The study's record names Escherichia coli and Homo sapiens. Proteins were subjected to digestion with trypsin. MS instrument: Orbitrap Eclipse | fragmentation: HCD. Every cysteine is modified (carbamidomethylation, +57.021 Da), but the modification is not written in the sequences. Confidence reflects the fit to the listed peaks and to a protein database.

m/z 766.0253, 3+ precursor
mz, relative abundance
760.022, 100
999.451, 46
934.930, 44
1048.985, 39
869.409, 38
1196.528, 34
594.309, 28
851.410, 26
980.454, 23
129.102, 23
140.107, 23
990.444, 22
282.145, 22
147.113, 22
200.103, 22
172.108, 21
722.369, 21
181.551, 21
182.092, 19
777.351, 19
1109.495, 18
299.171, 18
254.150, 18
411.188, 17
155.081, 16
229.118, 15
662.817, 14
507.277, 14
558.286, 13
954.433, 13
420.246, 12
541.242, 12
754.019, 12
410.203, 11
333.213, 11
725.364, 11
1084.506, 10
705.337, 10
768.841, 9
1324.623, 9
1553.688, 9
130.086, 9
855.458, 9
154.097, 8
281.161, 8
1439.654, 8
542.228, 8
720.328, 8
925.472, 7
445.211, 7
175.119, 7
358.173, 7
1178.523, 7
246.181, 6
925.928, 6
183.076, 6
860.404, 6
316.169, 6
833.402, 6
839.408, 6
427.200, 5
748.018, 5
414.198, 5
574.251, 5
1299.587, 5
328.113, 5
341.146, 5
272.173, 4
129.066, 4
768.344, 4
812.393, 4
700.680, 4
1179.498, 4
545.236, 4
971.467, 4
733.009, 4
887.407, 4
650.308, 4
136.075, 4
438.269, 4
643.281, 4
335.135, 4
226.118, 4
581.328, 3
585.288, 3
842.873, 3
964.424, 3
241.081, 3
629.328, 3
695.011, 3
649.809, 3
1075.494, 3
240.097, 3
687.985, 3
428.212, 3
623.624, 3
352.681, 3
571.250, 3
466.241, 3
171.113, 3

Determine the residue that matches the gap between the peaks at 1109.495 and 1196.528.
The separation is 87.033, consistent with serine (S) at residue mass 87.032.

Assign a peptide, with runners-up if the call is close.
QAVEMK(+56.03)NDKSEEEQSSSSVK, strong, 90%

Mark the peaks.
y1-H2O (129.102), y1-NH3 (130.086), y1 (147.113), int AV (171.113), a2 (172.108), b2-H2O (182.092), b2-NH3 (183.076), b2 (200.103), int VE (229.118), y2 (246.181), b3-H2O (281.161), b3-NH3 (282.145), b3 (299.171), int MK(+56.03) (316.169), y3 (333.213), y7-H2O^2+ (352.681), int NDK (358.173), b4-H2O (410.203), b4-NH3 (411.188), int K(+56.03)ND (414.198), y4 (420.246), int EMK(+56.03)-H2O (427.200), b4 (428.212), int EMK(+56.03) (445.211), y5 (507.277), b5-H2O (541.242), b5-NH3 (542.228), int MK(+56.03)ND (545.236), b10-H2O^2+ (585.288), y6 (594.309), b11-H2O^2+ (649.809), b11-H2O^2+ M+1 (650.308), y12^2+ (662.817), y7-NH3 (705.337), y13^2+ (720.328), y7 (722.369), b6-H2O (725.364), precursor-H2O^3+ (760.022), y14-H2O^2+ (768.344), y14-NH3^2+ (768.841), y14^2+ (777.351), y8-H2O (833.402), b7-H2O (839.408), b14-H2O^2+ (842.873), y8 (851.410), y15-H2O^2+ (860.404), y15^2+ (869.409), y16-H2O^2+ (925.928), y16^2+ (934.930), b8-H2O (954.433), y9 (980.454), y17-H2O^2+ (990.444), y17^2+ (999.451), y18^2+ (1048.985), y19^2+ (1084.506), y10 (1109.495), y11-H2O (1178.523), y11-NH3 (1179.498), y11 (1196.528), b11-NH3 (1299.587), y12 (1324.623), y13 (1439.654), y14 (1553.688)

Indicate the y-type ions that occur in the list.
y1, y2, y3, y4, y5, y6, y7, y8, y9, y10, y11, y12, y13, y14, y15, y16, y17, y18 and y19.

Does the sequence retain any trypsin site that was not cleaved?
Number missed: 1, directly after K9.

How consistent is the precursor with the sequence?
+0.2 ppm, based on a calculated m/z of 766.0252.

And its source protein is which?
Heterogeneous nuclear ribonucleoproteins C1/C2 (HNRNPC, P07910, Homo sapiens), residues 224 to 243.